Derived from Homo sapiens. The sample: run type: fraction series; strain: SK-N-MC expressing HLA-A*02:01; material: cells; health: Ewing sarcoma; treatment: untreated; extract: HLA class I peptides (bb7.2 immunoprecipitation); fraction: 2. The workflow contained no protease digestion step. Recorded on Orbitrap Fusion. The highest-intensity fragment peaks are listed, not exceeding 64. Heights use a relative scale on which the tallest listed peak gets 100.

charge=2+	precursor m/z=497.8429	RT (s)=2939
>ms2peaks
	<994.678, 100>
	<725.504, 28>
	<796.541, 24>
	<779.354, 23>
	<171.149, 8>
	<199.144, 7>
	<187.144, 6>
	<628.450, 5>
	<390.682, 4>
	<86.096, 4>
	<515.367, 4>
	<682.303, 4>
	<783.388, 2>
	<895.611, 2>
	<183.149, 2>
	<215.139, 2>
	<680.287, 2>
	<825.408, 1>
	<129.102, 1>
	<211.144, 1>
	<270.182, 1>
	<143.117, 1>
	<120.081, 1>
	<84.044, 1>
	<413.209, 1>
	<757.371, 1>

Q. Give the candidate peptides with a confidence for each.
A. VVAPLLRKV (secure, 99%)

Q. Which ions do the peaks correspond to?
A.
| m/z | ion |
|---|---|
| 86.096 | immonium L/I |
| 171.149 | a_2 |
| 199.144 | b_2 |
| 270.182 | b_3 |
| 515.367 | y_4 |
| 628.450 | y_5 |
| 725.504 | y_6 |
| 796.541 | y_7 |
| 895.611 | y_8 |
| 994.678 | prec |

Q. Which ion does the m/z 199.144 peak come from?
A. Identity of m/z 199.144: b_2 - the first 2 residues (VV), charge 1+.

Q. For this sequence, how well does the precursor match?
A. +1.4 ppm, based on a calculated m/z of 497.8422.

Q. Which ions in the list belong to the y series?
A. y4, y5, y6, y7 and y8.